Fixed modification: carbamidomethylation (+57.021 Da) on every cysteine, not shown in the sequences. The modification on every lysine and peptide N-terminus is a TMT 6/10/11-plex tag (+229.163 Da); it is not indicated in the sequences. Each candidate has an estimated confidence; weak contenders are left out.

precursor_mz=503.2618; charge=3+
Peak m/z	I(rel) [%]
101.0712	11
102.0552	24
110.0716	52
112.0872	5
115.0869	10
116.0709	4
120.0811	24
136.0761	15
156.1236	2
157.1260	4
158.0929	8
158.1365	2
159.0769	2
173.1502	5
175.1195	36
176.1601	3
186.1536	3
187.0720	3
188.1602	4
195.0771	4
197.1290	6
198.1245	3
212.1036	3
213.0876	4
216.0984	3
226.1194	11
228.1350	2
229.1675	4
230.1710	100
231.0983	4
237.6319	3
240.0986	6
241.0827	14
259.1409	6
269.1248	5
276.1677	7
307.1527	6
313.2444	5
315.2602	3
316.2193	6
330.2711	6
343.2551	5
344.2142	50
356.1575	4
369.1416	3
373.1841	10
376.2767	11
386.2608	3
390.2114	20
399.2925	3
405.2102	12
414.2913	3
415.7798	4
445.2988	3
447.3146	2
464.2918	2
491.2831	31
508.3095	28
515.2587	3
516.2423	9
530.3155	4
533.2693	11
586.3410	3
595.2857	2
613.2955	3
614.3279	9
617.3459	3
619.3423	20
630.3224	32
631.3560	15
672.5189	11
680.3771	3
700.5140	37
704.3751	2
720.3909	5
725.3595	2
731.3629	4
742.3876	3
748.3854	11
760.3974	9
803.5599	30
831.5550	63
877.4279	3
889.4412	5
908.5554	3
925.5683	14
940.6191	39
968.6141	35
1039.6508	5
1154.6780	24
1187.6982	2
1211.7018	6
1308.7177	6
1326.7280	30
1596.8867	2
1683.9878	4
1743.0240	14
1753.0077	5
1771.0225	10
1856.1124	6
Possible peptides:
#1 NFQEEQINTR	99%
PTMs: only the fixed ones | Monoisotopic mass: 1506.7630 Da | Bonds covered: 8 of 9 | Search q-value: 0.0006 | From protein: DnaJ homolog subfamily C member 10 (DNAJC10, Q8IXB1) | Location: 757-766
Interpreted peaks: 175.12 is y1, 276.17 is y2, 390.21 is y3, 631.36 is y5, 760.40 is y6, 889.44 is y7, 344.21 is b1, 491.28 is b2, 619.34 is b3, 748.39 is b4, 877.43 is b5, 158.09 is y1-NH3, 259.14 is y2-NH3, 373.18 is y3-NH3, 614.33 is y5-NH3, 742.39 is y6-H2O, 731.36 is b4-NH3, 316.22 is a1, 720.39 is a4, 101.07 is imm(Q), 102.06 is imm(E), 112.09 is imm(R-NH3), 120.08 is imm(F), 230.17 is intact tag

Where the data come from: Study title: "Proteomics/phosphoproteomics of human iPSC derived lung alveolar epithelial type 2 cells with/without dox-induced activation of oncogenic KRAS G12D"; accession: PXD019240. The biological source of the sample is Homo sapiens. Conditions of this sample: strain: iPSC line with NKX2-1 GFP and SFTPC tdTomato reporters; material: iPSC-derived alveolar epithelial type 2 cells; genotype: doxycycline-inducible KRAS G12D in AAVS1; extract: whole proteome; tmt mix: doxycycline vs vehicle. The proteins underwent trypsin digestion. MS used: Q Exactive HF-X. Multiply charged fragments may be listed at their singly charged m/z, since the data were charge-deconvoluted.